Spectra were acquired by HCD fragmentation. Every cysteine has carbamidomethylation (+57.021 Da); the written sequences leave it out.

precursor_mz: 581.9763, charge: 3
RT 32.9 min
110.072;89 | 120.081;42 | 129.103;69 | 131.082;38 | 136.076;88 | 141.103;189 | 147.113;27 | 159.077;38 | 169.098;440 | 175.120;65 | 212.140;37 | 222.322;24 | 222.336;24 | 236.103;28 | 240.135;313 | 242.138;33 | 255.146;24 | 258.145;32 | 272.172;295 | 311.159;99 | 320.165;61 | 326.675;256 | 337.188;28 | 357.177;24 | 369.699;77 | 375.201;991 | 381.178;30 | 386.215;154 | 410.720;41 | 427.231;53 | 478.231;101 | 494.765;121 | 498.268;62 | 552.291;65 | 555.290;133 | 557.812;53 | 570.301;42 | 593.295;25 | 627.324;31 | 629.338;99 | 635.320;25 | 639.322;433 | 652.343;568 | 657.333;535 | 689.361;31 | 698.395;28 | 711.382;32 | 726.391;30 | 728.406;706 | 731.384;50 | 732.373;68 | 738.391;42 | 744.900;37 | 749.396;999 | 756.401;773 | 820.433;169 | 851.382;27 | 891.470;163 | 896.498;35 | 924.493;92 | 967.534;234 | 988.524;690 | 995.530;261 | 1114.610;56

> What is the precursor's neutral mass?
It comes to 1742.907 Da, via (m/z − 1.00728) × 3.

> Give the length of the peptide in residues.
It has 18 residues.

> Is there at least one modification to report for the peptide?
None to report.

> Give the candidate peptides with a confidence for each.
RSAAPSSVPAAPPGPEPR, probability 0.99

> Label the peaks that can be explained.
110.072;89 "unassigned" | 120.081;42 "unassigned" | 129.103;69 "unassigned" | 131.082;38 "int SA-CO" | 136.076;88 "unassigned" | 141.103;189 "int AP-CO" | 147.113;27 "unassigned" | 159.077;38 "int SA" | 169.098;440 "int AP" | 175.120;65 "y1" | 212.140;37 "unassigned" | 222.322;24 "unassigned" | 222.336;24 "unassigned" | 236.103;28 "unassigned" | 240.135;313 "int AAP" | 242.138;33 "b5^2" | 255.146;24 "y2-NH3" | 258.145;32 "unassigned" | 272.172;295 "y2" | 311.159;99 "unassigned" | 320.165;61 "b7-H2O^2" | 326.675;256 "y6^2" | 337.188;28 "int PAAP" | 357.177;24 "unassigned" | 369.699;77 "b8-H2O^2" | 375.201;991 "y7^2" | 381.178;30 "int PGPE" | 386.215;154 "b4" | 410.720;41 "y8^2" | 427.231;53 "b9^2" | 478.231;101 "int PPGPE" | 494.765;121 "y10^2" | 498.268;62 "y4" | 552.291;65 "b6-H2O" | 555.290;133 "y5" | 557.812;53 "unassigned" | 570.301;42 "b6" | 593.295;25 "unassigned" | 627.324;31 "unassigned" | 629.338;99 "a7" | 635.320;25 "y6-NH3" | 639.322;433 "b7-H2O" | 652.343;568 "y6" | 657.333;535 "b7" | 689.361;31 "unassigned" | 698.395;28 "unassigned" | 711.382;32 "unassigned" | 726.391;30 "unassigned" | 728.406;706 "a8" | 731.384;50 "y7-H2O" | 732.373;68 "y7-NH3" | 738.391;42 "b8-H2O" | 744.900;37 "unassigned" | 749.396;999 "y7" | 756.401;773 "b8" | 820.433;169 "y8" | 851.382;27 "unassigned" | 891.470;163 "y9" | 896.498;35 "a10" | 924.493;92 "b10" | 967.534;234 "a11" | 988.524;690 "y10" | 995.530;261 "b11" | 1114.610;56 "unassigned"

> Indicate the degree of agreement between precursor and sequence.
The error is +0.4 ppm relative to the theoretical m/z of 581.9761.

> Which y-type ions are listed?
y1, y2, y4, y5, y6, y7, y8, y9 and y10.